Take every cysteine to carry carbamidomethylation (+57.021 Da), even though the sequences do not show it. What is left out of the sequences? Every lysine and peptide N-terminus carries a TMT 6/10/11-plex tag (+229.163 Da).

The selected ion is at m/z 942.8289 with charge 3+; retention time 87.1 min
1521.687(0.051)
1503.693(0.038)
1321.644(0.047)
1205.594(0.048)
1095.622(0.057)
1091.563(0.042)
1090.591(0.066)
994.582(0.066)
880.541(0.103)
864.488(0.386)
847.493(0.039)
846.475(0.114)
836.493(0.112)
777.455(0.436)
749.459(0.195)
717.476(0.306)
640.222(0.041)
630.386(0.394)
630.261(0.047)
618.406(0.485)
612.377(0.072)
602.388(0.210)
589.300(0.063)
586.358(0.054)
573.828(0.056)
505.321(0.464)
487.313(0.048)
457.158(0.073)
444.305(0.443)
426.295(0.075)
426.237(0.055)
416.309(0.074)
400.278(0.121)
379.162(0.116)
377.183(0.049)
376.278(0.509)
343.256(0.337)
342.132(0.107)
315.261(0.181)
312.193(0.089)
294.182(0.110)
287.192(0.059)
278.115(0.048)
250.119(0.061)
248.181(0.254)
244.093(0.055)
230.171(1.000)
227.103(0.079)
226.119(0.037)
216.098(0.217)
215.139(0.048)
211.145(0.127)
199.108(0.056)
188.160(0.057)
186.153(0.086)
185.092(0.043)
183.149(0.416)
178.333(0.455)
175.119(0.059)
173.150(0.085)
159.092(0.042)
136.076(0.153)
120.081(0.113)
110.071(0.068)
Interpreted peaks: 376.278 -> y1+ +K | 505.321 -> y2+ +E | 618.406 -> y3+ +I | 717.476 -> y4+ +V | 880.541 -> y5+ +Y | 994.582 -> y6+ +N | 1095.622 -> y7+ +T | 343.256 -> b1+ +L | 444.305 -> b2+ +T | 630.386 -> b3+ +W | 777.455 -> b4+ +F | 864.488 -> b5+ +S | 1090.591 -> b7+ +PE | 487.313 -> y2-H2O+ | 426.295 -> b2-H2O+ | 612.377 -> b3-H2O+ | 846.475 -> b5-H2O+ | 1503.693 -> b12-H2O+ | 315.261 -> a1+ | 416.309 -> a2+ | 602.388 -> a3+ | 749.459 -> a4+ | 836.493 -> a5+ | 183.149 -> internal PI-CO | 185.092 -> internal SP | 199.108 -> internal PE-CO | 211.145 -> internal PI | 215.139 -> internal IT | 216.098 -> internal TN | 227.103 -> internal PE | 250.119 -> internal NY-CO | 278.115 -> internal NY | 294.182 -> internal PIT-H2O | 312.193 -> internal PIT | 342.132 -> internal PED | 377.183 -> internal NYV | 379.162 -> internal TNY | 426.237 -> internal PITN | 457.158 -> internal PEDD | 589.300 -> internal PITNY | 120.081 -> imm. F | 136.076 -> imm. Y | 159.092 -> imm. W | 230.171 -> tag ion
Potential peptides:
* LTWFSPEDDGGSPITNYVIEK | 99%
Mods: only the fixed ones
Chemical formula: C124[13C]8H198N26[15N]2O40
Monoisotopic mass: 2825.4529 Da
Precursor mass error: +4.2 ppm
Cleavages seen: 13 of 20
Protein match: Titin (TTN, Q8WZ42)
Measured neutral mass: 2825.465 Da
Order taken from the database: P6-E7, D8-I14

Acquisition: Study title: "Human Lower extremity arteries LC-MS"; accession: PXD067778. The sample was prepared from Homo sapiens. Recorded for this sample: material: lower extremity artery. The enzyme used for digestion was trypsin. Fragmentation was carried out by HCD, with TripleTOF 5600 as the instrument.